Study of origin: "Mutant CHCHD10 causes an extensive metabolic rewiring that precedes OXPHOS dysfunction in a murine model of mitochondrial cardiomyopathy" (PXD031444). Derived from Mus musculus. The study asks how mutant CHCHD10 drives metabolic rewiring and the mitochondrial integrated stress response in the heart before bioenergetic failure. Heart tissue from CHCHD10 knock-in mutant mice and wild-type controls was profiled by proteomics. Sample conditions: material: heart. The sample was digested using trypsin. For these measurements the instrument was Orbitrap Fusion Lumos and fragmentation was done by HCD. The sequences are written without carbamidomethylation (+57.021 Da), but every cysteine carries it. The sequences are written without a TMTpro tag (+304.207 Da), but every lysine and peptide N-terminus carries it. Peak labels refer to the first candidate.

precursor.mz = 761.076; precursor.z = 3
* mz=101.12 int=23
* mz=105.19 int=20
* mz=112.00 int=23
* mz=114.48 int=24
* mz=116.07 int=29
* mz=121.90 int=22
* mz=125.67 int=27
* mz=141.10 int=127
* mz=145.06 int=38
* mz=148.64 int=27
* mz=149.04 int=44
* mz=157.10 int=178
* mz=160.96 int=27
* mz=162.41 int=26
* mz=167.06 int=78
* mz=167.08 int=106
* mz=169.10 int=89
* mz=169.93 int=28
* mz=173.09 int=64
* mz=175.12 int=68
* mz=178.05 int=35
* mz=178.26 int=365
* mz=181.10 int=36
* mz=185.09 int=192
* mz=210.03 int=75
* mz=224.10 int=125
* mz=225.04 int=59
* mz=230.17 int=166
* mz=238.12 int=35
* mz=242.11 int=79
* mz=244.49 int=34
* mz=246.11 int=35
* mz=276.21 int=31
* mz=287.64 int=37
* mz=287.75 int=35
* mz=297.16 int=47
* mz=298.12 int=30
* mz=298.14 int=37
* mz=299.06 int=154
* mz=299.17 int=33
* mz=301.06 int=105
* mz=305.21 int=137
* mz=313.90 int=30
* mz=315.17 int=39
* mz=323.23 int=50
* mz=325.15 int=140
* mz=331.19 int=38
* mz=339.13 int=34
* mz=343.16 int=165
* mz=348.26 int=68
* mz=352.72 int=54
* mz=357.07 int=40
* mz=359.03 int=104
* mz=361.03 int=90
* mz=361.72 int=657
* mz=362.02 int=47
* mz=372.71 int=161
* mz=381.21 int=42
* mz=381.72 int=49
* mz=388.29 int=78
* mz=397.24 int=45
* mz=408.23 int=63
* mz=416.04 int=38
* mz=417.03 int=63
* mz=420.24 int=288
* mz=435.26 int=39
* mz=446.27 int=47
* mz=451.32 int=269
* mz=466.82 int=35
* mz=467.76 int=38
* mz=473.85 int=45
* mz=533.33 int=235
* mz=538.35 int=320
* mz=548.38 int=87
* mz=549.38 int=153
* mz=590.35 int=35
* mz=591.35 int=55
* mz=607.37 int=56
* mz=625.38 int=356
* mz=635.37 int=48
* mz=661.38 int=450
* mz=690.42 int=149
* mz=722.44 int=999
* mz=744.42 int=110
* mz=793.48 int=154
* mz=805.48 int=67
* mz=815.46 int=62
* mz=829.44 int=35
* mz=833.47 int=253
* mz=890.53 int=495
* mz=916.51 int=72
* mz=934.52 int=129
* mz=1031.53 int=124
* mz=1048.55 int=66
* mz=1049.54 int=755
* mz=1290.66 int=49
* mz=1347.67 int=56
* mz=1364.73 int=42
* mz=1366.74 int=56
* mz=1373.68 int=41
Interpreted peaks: 451.32 is y1, 538.35 is y2, 625.38 is y3, 722.44 is y4, 361.72 is y4++, 793.48 is y5, 397.24 is y5++, 890.53 is y6, 420.24 is b1, 533.33 is b2, 661.38 is b3, 833.47 is b5, 934.52 is b6, 1049.54 is b7, 1290.66 is b10, 607.37 is y3-H2O, 352.72 is y4-H2O++, 744.42 is b4-H2O, 815.46 is b5-H2O, 916.51 is b6-H2O, 1031.53 is b7-H2O, 1373.68 is b11-H2O, 805.48 is a5, 141.10 is int(PA-CO), 145.06 is int(SG), 157.10 is int(PS-CO), 167.08 is int(PS-H2O), 169.10 is int(PA), 173.09 is int(TA), 185.09 is int(PS), 224.10 is int(PSG-H2O), 242.11 is int(PSG), 246.11 is int(SGT), 343.16 is int(PSGT), 305.21 is whole tag
Rank 1: DLQTATDPSGTPAPSSK
Confidence in the match: firm
PTMs: only the fixed ones
Calculated monoisotopic mass: 2280.2095 Da
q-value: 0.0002
Protein match: Perilipin-4 (Plin4, O88492)
Species: Mus musculus
Observed mass: 2280.206 Da